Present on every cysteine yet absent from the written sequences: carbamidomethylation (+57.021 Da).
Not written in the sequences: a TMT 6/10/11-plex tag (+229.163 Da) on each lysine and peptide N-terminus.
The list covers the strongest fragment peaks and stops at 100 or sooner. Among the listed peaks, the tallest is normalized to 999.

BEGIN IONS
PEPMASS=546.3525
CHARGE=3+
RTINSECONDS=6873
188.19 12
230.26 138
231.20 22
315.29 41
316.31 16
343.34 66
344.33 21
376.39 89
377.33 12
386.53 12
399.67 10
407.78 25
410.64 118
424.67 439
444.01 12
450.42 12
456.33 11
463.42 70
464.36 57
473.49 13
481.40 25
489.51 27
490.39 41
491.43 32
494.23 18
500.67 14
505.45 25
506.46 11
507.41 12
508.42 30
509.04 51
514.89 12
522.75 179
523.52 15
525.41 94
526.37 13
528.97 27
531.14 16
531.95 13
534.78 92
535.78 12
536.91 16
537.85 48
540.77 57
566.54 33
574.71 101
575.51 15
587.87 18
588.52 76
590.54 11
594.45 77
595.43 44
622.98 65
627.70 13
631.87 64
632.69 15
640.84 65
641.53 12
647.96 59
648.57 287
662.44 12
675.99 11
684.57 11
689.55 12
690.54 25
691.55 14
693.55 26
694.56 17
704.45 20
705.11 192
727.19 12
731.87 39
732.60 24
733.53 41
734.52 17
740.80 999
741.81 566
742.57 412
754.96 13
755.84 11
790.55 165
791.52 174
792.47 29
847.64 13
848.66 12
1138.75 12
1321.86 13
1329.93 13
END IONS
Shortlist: {"IFKPVMSK": 0.99}
Mods: only the fixed ones | Molecular formula: C69[13C]12H136N13[15N]3O16S | Precursor error: +0.1 ppm | Cleavages seen: 7 of 7 | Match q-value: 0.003 | Protein match: Histone deacetylase 1 (HDAC1, Q13547) | Residues: 240-247 | Organism: Homo sapiens | Peptide ends: one end was not made by the enzyme | Order taken from the database: none
Peaks accounted for: {"b3++": 424.67, "b5++": 522.75, "y5": 790.55, "y6++": 574.71, "y1": 376.39, "y3": 594.45, "y2": 463.42, "b1": 343.34, "y7++": 647.96, "a1": 315.29, "b2": 490.39, "y4": 693.55, "y1 iso1": 377.33}

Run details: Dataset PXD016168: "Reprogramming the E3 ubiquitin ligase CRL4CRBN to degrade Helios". The biological source of the sample is Homo sapiens. Sample details: run type: fraction series; strain: Jurkat; material: cells; health: T-cell acute lymphoblastic leukemia cell line; time: 4 hours; tmt channels: vehicle (DMSO) x3, ALV1 1 µM, ALV2 1 µM; fraction: 20. The proteins were cleaved with trypsin. Precursors were fragmented using CID; instrument: Orbitrap Fusion Lumos. Fragment m/z values are accurate only to about 0.5.